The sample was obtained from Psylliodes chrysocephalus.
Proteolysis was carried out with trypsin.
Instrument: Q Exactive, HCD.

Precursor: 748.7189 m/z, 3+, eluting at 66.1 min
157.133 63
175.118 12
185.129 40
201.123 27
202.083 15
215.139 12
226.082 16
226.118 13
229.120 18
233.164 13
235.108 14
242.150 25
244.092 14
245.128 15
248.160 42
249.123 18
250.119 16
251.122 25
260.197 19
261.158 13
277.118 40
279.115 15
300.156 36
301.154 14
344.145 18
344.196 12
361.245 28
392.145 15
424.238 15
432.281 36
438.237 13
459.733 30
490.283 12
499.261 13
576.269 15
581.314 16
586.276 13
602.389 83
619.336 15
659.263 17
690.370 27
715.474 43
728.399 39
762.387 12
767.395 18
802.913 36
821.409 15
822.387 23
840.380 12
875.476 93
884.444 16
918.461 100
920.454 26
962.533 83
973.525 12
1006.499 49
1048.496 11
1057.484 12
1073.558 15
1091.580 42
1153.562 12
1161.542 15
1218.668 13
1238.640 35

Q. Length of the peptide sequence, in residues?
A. Residue count: 20.

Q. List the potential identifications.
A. IADKTQAFMFESC[Carbamidomethyl]LGLALTK [near certain, 99%]

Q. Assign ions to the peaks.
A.
- 157.133: a2
- 185.129: b2
- 215.139: internal LT
- 242.150: internal GLA
- 248.160: y2
- 249.123: internal FE-CO
- 251.122: internal FM-CO
- 277.118: internal FE
- 279.115: internal FM
- 300.156: b3
- 361.245: y3
- 432.281: y4
- 438.237: b8++
- 602.389: y6
- 715.474: y7
- 728.399: b7
- 875.476: b8
- 962.533: y9
- 1006.499: b9
- 1073.558: y10-H2O
- 1091.580: y10
- 1153.562: b10
- 1238.640: y11

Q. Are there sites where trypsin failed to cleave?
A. Total missed: 1 (after K4).

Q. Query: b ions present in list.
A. b2, b3, b7, b8, b9 and b10.

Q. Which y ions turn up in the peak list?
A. y2, y3, y4, y6, y7, y9, y10 and y11.